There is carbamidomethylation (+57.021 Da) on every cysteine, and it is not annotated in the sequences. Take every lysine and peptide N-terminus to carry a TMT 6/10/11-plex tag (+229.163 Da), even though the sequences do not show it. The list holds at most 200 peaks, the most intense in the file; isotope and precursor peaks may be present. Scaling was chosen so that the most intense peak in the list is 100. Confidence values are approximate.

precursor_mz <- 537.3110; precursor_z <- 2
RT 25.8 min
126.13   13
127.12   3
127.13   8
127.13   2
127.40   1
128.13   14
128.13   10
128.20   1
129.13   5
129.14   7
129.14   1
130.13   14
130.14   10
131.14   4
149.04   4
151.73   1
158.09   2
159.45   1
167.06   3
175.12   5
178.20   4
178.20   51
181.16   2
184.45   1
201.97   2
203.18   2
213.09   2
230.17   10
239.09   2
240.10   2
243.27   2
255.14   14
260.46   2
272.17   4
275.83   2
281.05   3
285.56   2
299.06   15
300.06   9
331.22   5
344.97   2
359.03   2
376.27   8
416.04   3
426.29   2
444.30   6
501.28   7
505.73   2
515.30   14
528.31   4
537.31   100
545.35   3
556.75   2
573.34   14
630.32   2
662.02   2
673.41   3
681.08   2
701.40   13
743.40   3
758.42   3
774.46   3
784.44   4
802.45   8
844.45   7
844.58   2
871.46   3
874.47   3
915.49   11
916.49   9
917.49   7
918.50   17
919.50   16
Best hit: TLEQTPR - 99%
Monoisotopic mass: 1072.6080 Da
Error: -0.5 ppm
Share of listed intensity explained: 57%
Cleavages seen: 6 of 6
Species: Mus musculus
Stretches of unproven order: none
What each peak is:
- reporter, 126.13
- reporter, 127.12
- reporter, 127.13
- reporter, 127.13
- reporter, 128.13
- reporter, 128.13
- reporter, 129.13
- reporter, 129.14
- reporter, 129.14
- reporter, 130.13
- reporter, 130.14
- reporter, 131.14
- y1-NH3, 158.09
- y1, 175.12
- whole tag, 230.17
- y2-NH3, 255.14
- y2, 272.17
- b1, 331.22
- b2-H2O, 426.29
- b2, 444.30
- y4, 501.28
- p-H2O 2+, 528.31
- p 2+, 537.31
- a3, 545.35
- b3, 573.34
- y5, 630.32
- a4, 673.41
- b4, 701.40
- y6, 743.40
- a5, 774.46
- b5-H2O, 784.44
- b5, 802.45

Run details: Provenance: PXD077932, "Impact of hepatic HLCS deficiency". This sample is of Mus musculus origin. Experimental condition: run type: fraction series; material: liver; genotype: Hlcs floxed; time: 24 h fasted; tmt mix: eGFP-injected control and iCre-injected Hlcs liver knockout; fraction: 24. The sample was digested using trypsin. Tandem mass spectra were obtained on Orbitrap Fusion Lumos by means of HCD fragmentation.